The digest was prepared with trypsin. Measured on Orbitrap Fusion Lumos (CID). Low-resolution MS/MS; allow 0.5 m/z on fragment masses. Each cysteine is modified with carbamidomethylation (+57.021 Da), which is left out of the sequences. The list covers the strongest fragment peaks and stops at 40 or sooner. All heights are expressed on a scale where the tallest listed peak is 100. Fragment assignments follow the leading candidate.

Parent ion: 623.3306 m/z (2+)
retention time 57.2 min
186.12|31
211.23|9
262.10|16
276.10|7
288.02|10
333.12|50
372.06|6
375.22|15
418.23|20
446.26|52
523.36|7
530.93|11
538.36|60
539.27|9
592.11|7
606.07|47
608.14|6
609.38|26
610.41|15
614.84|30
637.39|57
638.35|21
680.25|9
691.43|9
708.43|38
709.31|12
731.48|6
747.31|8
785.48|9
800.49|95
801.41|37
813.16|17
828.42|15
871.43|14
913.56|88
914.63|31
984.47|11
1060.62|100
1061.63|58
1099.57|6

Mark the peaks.
262.10 is y2 +DK; 375.22 is y3 +I; 538.36 is y4 +Y; 637.39 is y5 +V; 800.49 is y6 +Y; 913.56 is y7 +L; 1060.62 is y8 +F; 530.93 is y8²⁺; 186.12 is b2 +GQ; 333.12 is b3 +F; 446.26 is b4 +L; 609.38 is b5 +Y; 708.43 is b6 +V; 871.43 is b7 +Y; 984.47 is b8 +I; 1099.57 is b9 +D; 691.43 is b6-NH3; 418.23 is a4; 539.27 is y4 isotope; 638.35 is y5 isotope; 709.31 is b6 isotope; 801.41 is y6 isotope; 914.63 is y7 isotope; 1061.63 is y8 isotope

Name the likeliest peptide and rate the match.
  GQFLYVYIDK	99%

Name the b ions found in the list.
b2, b3, b4, b5, b6, b7, b8 and b9.

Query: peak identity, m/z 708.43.
The ion observed at m/z 708.43 is b6. It represents the first 6 residues (GQFLYV), charge 1+.

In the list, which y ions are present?
y2, y3, y4, y5, y6, y7 and y8.